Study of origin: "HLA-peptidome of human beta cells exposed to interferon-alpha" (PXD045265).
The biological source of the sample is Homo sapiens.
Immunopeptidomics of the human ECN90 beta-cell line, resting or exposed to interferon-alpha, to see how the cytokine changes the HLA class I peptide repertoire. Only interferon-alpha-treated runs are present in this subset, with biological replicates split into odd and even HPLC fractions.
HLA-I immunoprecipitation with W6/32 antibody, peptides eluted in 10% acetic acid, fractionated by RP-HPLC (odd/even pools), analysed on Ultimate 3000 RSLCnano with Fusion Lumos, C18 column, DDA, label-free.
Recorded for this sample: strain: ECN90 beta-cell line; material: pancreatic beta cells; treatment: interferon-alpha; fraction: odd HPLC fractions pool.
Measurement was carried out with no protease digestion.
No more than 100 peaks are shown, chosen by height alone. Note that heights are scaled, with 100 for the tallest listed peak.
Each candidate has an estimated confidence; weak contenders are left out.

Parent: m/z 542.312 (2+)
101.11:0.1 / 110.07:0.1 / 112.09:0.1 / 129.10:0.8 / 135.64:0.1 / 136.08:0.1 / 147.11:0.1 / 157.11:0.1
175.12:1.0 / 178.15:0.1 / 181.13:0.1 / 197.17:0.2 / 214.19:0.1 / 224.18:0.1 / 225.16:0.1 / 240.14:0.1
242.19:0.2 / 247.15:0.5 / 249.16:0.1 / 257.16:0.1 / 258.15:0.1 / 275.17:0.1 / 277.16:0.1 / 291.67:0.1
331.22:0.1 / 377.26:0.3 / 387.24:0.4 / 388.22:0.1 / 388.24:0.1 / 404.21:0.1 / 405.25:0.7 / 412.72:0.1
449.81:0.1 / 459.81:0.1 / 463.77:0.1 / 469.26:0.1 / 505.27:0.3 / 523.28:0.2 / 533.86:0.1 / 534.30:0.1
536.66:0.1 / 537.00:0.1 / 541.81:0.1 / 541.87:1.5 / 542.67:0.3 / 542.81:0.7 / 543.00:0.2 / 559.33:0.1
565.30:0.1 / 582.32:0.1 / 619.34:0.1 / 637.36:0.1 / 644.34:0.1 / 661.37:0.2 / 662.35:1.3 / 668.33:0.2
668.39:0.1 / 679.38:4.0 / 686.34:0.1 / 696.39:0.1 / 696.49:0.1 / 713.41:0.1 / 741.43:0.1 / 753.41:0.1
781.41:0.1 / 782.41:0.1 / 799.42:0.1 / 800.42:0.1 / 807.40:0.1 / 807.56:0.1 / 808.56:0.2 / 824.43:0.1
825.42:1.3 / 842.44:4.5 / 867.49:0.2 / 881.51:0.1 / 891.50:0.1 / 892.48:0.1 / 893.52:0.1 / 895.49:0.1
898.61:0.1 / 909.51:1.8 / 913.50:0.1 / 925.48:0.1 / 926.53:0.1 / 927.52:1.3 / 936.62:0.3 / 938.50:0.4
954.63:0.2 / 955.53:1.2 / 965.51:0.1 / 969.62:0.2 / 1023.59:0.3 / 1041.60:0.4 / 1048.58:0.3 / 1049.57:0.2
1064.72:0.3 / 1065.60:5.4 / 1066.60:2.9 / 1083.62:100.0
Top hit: KIYPGHGRR (confidence 90%)
PTMs: none
Molecular formula: C48H78N18O11
Calculated mass: 1082.6097 Da
Share of listed intensity explained: 86%
Backbone bonds with an ion: 8 of 8
Measured neutral mass: 1082.609 Da
Order taken from the database: none
What each peak is: 175.12 y1, 331.22 y2, 582.32 y5, 291.67 y5^2, 679.38 y6, 842.44 y7, 955.53 y8, 242.19 b2, 405.25 b3, 559.33 b5, 696.39 b6, 753.41 b7, 909.51 b8, 157.11 y1-18, 565.30 y5-17, 662.35 y6-17, 825.42 y7-17, 938.50 y8-17, 224.18 b2-18, 225.16 b2-17, 387.24 b3-18, 388.22 b3-17, 891.50 b8-18, 892.48 b8-17, 101.11 a1, 214.19 a2, 377.26 a3, 668.39 a6, 881.51 a8, 1083.62 precursor, 110.07 imm(H), 112.09 imm(R-17), 136.08 imm(Y), 388.24 b3-18 iso1